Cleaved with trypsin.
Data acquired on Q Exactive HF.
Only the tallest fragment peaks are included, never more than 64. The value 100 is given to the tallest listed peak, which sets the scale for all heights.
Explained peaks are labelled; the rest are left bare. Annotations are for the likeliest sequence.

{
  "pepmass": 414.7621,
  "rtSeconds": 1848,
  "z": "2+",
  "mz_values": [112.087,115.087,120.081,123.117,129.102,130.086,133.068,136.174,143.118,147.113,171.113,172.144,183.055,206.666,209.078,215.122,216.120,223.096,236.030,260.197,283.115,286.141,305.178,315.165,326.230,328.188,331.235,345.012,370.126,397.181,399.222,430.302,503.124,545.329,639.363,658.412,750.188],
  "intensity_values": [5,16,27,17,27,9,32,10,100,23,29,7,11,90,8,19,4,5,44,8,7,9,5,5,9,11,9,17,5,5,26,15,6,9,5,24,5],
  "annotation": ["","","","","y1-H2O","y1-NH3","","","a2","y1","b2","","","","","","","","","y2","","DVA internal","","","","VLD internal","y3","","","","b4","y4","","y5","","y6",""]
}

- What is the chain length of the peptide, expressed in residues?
  The peptide has 8 residues.

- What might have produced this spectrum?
  AVLDVAIK
Estimated confidence: very high

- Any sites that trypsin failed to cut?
  There are none.